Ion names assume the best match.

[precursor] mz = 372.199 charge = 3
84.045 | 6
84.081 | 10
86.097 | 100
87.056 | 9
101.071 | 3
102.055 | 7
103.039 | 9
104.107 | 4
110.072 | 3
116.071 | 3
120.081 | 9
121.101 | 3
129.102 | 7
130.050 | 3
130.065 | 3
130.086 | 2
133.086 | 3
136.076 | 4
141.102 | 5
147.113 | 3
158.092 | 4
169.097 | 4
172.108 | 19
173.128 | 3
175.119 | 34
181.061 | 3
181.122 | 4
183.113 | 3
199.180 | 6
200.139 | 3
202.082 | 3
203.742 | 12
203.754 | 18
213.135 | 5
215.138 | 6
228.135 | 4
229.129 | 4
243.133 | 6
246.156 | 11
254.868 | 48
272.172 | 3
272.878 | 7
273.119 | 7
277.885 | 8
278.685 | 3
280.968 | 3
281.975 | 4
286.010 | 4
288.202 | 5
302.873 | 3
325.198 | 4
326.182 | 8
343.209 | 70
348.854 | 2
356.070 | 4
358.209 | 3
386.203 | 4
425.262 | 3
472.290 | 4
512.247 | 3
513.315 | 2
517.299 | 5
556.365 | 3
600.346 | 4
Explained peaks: {"86.10": "L/I immonium", "343.21": "y3", "175.12": "y1", "172.11": "y3^2", "246.16": "y2", "87.06": "N immonium", "326.18": "y3-NH3", "273.12": "b3", "102.06": "E immonium", "84.05": "E-H2O immonium", "243.13": "internal LE", "215.14": "internal LE-CO", "141.10": "internal PA-CO", "169.10": "internal PA", "386.20": "b4", "325.20": "y3-H2O", "229.13": "y2-NH3", "228.14": "internal NL", "600.35": "y6", "158.09": "y1-NH3", "358.21": "a4", "200.14": "internal NL-CO", "202.08": "internal SN", "513.32": "y5"}
Candidate sequences:
1. ASNLESGIPAR, 0.99
Modifications: none
Formula: C46H79N15O17
Matched intensity: 59%
Cleavages seen: 7 of 10
Precursor neutral mass: 1113.575 Da

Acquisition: The sample was sourced from Mus musculus. Conditions of this sample: treatment: IgG control pull-down. Digested with trypsin. Spectra were recorded on Q Exactive using HCD fragmentation.